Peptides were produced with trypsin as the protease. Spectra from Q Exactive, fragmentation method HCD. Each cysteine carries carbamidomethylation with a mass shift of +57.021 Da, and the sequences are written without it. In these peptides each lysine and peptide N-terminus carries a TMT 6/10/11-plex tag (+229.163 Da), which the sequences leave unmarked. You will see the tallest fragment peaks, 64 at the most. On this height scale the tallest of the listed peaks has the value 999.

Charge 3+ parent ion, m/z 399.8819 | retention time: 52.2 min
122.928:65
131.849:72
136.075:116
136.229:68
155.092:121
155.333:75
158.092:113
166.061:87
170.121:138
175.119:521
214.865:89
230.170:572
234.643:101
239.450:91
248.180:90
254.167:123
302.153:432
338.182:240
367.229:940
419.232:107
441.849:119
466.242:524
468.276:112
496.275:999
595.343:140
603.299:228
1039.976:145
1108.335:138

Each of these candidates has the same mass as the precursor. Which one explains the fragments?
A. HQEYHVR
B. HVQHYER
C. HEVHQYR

Best fit: C

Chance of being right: 0.99
Fragment matches: 136.075: imm Y, 158.092: y1-17, 175.119: y1, 230.170: intact tag, 302.153: y4(2+), 338.182: y2, 367.229: b1, 466.242: y3, 468.276: a2, 496.275: b2, 595.343: b3, 603.299: y4